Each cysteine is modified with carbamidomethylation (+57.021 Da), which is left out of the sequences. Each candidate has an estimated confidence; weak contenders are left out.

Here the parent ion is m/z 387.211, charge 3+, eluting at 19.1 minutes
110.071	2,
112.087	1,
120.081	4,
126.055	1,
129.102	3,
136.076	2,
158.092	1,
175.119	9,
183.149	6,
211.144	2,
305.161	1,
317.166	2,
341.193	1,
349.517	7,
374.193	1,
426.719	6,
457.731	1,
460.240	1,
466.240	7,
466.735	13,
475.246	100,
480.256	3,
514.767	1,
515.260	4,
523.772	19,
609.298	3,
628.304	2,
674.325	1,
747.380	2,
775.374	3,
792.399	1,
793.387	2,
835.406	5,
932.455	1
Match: LPPSRESAFR, confident, 99%
Explained intensity: 91%
Backbone bonds with an ion: 6 of 9
Neutral mass: 1158.611 Da
Residues whose order the peaks leave open: S4-R5, S7-F9
Fragment annotation: 112.087 (imm R-NH3), 120.081 (imm F), 158.092 (y1-NH3), 175.119 (y1), 183.149 (a2), 211.144 (b2), 305.161 (y2-NH3), 317.166 (y8^3+), 341.193 (PSR internal), 349.517 (y9^3+), 426.719 (y7^2+), 466.240 (y8-H2O^2+), 466.735 (y8-NH3^2+), 475.246 (y8^2+), 480.256 (y4), 514.767 (y9-H2O^2+), 515.260 (y9-NH3^2+), 523.772 (y9^2+), 609.298 (y5), 628.304 (PSRESA internal), 835.406 (y7-NH3), 932.455 (y8-NH3)

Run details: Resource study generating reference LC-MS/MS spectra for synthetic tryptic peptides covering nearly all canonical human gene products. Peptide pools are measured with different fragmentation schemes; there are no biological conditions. Experimental condition: run type: standard. Ions fragmented via HCD. The sample consists of synthetic peptides.